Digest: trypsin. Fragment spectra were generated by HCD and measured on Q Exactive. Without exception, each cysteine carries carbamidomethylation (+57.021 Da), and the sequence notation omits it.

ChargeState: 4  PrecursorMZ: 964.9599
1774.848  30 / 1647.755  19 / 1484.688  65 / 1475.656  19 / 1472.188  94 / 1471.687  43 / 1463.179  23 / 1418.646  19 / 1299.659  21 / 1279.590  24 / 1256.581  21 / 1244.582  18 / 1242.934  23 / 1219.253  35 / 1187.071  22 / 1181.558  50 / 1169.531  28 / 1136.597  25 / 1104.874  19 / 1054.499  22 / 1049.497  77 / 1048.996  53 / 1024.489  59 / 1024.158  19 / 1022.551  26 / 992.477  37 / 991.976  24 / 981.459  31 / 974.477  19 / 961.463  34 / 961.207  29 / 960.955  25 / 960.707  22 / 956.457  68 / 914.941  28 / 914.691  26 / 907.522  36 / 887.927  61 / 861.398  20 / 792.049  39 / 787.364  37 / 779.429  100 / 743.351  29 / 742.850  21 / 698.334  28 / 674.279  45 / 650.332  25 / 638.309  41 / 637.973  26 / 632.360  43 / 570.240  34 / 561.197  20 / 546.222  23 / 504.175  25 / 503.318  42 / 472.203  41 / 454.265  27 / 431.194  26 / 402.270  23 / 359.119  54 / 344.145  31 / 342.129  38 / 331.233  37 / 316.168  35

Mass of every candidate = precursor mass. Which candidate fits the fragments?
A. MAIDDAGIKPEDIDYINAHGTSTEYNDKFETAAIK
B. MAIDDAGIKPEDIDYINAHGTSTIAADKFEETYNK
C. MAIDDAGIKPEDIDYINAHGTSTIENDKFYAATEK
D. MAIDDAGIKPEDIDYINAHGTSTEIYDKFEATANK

A

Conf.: 99%
Labelled peaks: b3 at 316.168, y3 at 331.233, PED internal at 342.129, IDD internal at 344.145, DDAG internal at 359.119, y4 at 402.270, b4 at 431.194, y8(2+) at 454.265, y5 at 503.318, b5 at 546.222, PEDID internal at 570.240, y6 at 632.360, y17(3+) at 637.973, y17(3+) iso1 at 638.309, y11(2+) at 650.332, b7 at 674.279, b14(2+) at 742.850, b14(2+) iso1 at 743.351, y7 at 779.429, b8 at 787.364, y16(2+) at 887.927, y8 at 907.522, y17(2+) at 956.457, precursor-17(4+) at 960.707, precursor-17(4+) iso1 at 960.955, precursor-17(4+) iso2 at 961.207, precursor-17(4+) iso3 at 961.463, y26(3+) at 981.459, y18(2+) at 991.976, y18(2+) iso1 at 992.477, y9 at 1022.551, y27(3+) at 1024.158, y27(3+) iso1 at 1024.489, y19(2+) at 1048.996, y19(2+) iso1 at 1049.497, y10 at 1136.597, y21(2+) at 1187.071, y22(2+) at 1244.582, b12 at 1256.581, b24(2+) at 1279.590, y11 at 1299.659, y26-17(2+) at 1463.179, y26(2+) at 1471.687, y26(2+) iso1 at 1472.188, b27(2+) at 1475.656, b14 at 1484.688, b15 at 1647.755, y16 at 1774.848